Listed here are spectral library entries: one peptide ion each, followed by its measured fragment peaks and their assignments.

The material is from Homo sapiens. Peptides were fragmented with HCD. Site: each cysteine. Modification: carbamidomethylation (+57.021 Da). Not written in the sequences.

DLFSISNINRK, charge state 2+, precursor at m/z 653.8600
<pre>
110.07;11
110.07;180
115.09;18
120.08;892 <immonium F>
121.17;10
129.10;109 <y1-H2O>
130.09;32 <y1-NH3>
135.33;11
135.77;13
136.08;124
136.08;10
138.09;18
143.12;29
147.11;77 <y1>
155.08;13
156.10;16
166.06;14
170.06;12
171.11;16
173.13;46
175.12;74
176.73;16
183.11;27
187.09;23
187.14;22
195.09;29
197.13;23
201.12;796 <a2>
207.11;21 <internal FS-CO>
213.09;22
226.08;21
229.10;31
229.12;686 <b2>
229.14;33
233.17;25 <internal LF-CO>
235.11;102 <internal FS>
243.13;17
261.16;28 <internal LF>
273.16;29
303.17;23
303.21;78 <y2>
310.18;41
318.18;70
319.19;89
325.02;24
330.18;101
331.17;110
355.07;26
369.22;68
376.19;266 <b3>
400.23;30 <y3-NH3>
411.22;120
412.17;18
417.26;182 <y3>
418.21;21
435.23;28 <a4>
444.38;21
445.21;398 <b4-H2O>
445.26;27
446.27;19
454.11;33
463.22;203 <b4>
490.26;27
516.29;30
530.34;110 <y4>
538.27;107
539.80;36 <y9(2+)>
554.26;105
558.30;100 <b5-H2O>
569.29;42
585.31;27
596.35;34 <y10(2+)>
602.30;23
603.32;156
623.35;23
635.28;30
644.39;220 <y5>
667.90;25
713.41;27 <y6-H2O>
714.39;114 <y6-NH3>
731.42;999 <y6>
769.39;26
803.44;28
806.45;24
821.37;38
844.50;311 <y7>
872.42;39
873.42;85
874.42;132
914.51;98 <y8-NH3>
931.53;525 <y8>
1010.92;24
1046.50;112
1047.48;76
1078.60;189 <y9>
1159.58;38
1160.59;44
1179.61;35
</pre>
Probability correct: 0.99

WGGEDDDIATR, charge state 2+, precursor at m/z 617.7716
<pre>
110.07;17
129.10;39
130.07;260
132.08;174
136.08;44
144.08;23
159.09;891 <immonium W>
160.08;22
170.06;287
175.12;107 <y1>
187.07;21 <internal GE>
187.09;19
199.09;99
199.10;12
216.11;12 <a2>
227.06;13
227.08;257
244.11;147 <b2>
245.09;38
256.11;133
259.14;15 <y2-NH3>
272.17;12
276.17;157 <y2>
277.92;12
284.01;10
284.10;218
294.95;47
301.13;93 <b3>
301.16;12
302.10;10
310.12;10
315.04;96
346.09;13 <internal DDD>
347.20;374 <y3>
362.90;13
385.15;245
402.18;12 <a4>
413.15;140
430.17;22 <b4>
449.69;12
460.29;341 <y4>
471.99;16
496.99;55
500.18;15
528.17;146
555.13;14
575.32;305 <y5>
591.24;15
595.26;17
600.25;91
609.26;143 <prec-NH3(2+)>
625.19;13
643.20;63
658.73;14
690.35;431 <y6>
690.46;21
690.74;17
700.34;15
707.61;11
740.22;50
758.23;110
775.25;20 <b7>
787.37;46 <y7-H2O>
803.43;13
805.37;536 <y7>
889.38;18
916.40;88 <y8-H2O>
919.43;16
934.42;160 <y8>
940.50;13
973.42;56 <y9-H2O>
989.80;14
991.44;610 <y9>
1030.45;58 <y10-H2O>
1048.46;999 <y10>
1103.45;78
</pre>
Probability correct: 0.99